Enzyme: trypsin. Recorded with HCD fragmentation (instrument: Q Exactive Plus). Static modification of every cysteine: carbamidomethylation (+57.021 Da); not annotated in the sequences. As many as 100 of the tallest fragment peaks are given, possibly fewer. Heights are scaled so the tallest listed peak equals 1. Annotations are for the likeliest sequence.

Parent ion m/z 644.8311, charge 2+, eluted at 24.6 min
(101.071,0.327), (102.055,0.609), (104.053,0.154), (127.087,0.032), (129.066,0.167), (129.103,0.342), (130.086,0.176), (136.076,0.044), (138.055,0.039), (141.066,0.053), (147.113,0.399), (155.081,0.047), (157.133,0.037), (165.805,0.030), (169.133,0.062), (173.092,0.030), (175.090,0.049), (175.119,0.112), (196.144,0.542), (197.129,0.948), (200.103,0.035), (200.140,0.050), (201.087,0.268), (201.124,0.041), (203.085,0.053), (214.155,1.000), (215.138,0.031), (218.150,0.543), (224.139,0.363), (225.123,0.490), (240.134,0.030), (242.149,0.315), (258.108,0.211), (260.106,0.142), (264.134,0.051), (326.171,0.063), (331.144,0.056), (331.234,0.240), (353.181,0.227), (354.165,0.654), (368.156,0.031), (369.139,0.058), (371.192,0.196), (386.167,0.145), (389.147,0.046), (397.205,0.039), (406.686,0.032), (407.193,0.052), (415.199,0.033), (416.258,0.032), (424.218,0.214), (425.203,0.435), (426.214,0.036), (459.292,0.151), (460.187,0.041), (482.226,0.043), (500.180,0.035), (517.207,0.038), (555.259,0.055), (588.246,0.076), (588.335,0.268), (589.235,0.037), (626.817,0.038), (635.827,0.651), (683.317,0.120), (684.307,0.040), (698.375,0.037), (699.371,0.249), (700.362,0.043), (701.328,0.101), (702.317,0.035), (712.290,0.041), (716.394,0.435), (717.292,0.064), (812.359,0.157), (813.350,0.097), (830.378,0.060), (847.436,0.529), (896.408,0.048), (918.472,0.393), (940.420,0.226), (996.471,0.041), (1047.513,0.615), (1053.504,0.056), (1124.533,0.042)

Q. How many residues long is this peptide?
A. Its length is 11 residues.

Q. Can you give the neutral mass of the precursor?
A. In daltons, 1287.648, from (m/z − 1.00728) × 2.

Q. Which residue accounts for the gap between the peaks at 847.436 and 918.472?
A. The interval measures 71.036 and matches alanine (A), residue mass 71.037.

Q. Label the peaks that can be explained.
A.
147.113 → y1
218.150 → y2
331.234 → y3
459.292 → y4
588.335 → y5
716.394 → y6
847.436 → y7
424.218 → y7++
918.472 → y8
1047.513 → y9
242.149 → b2
371.192 → b3
701.328 → b6
830.378 → b7
129.103 → y1-H2O
130.086 → y1-NH3
200.140 → y2-H2O
201.124 → y2-NH3
699.371 → y6-NH3
224.139 → b2-H2O
225.123 → b2-NH3
353.181 → b3-H2O
354.165 → b3-NH3
425.203 → b4-NH3
555.259 → b5-H2O
683.317 → b6-H2O
684.307 → b6-NH3
812.359 → b7-H2O
813.350 → b7-NH3
940.420 → b8-H2O
1053.504 → b9-H2O
1124.533 → b10-H2O
101.071 → a1
214.155 → a2
635.827 → precursor-H2O++
173.092 → int. EA-CO
175.090 → int. AM-CO
201.087 → int. EA
203.085 → int. AM
258.108 → int. QE
260.106 → int. MQ
331.144 → int. AMQ
368.156 → int. QEQ-H2O
386.167 → int. QEQ
389.147 → int. MQE
460.187 → int. EAMQ
517.207 → int. MQEQ
102.055 → imm E
104.053 → imm M

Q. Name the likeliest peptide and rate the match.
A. QLEAMQEQIAK (confident)

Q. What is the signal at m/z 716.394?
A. For m/z 716.394, the assignment is y6: the last 6 residues (QEQIAK), charge 1+.

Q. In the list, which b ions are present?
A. b2, b3, b6 and b7.

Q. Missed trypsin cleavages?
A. No missed cleavages.